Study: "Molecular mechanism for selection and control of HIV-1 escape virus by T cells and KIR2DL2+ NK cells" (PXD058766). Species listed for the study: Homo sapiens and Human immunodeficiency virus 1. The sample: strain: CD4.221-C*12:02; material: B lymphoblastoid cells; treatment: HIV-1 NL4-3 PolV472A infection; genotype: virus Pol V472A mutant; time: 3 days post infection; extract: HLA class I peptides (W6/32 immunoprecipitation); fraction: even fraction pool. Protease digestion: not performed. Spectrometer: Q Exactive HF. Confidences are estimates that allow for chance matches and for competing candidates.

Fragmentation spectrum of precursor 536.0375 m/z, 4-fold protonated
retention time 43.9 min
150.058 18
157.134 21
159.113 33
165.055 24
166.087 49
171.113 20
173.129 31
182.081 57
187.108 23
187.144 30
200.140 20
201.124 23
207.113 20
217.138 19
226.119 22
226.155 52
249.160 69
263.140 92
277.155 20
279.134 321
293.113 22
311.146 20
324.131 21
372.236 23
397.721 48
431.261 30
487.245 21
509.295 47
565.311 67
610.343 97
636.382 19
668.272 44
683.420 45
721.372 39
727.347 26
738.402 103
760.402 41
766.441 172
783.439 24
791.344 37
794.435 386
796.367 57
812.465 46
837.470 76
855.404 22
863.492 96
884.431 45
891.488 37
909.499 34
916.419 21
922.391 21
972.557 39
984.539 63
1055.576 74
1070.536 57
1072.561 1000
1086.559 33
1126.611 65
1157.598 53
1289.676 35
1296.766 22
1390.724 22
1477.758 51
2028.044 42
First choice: IKADHVSTYAAFVQTHRPT-[Amidated] [0.99]
Formula: C96H149N29O27 | Calculated monoisotopic mass: 2140.1178 Da | Cleavages seen: 13 of 18 | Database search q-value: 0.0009 | Source protein: HLA class II histocompatibility antigen, DP alpha 1 chain (HLA-DPA1, P20036) | Location: 32-50
Annotated peaks:
324.131,internal ADH
372.236,y3+
509.295,y4+
565.311,b5+
610.343,y5+
721.372,y6-NH3+
738.402,y6+
837.470,y7+
984.539,y8+
1055.576,y9+
1086.559,b10+
1126.611,y10+
1157.598,b11+
1289.676,y11+
1390.724,y12+
1477.758,y13+
2028.044,y18+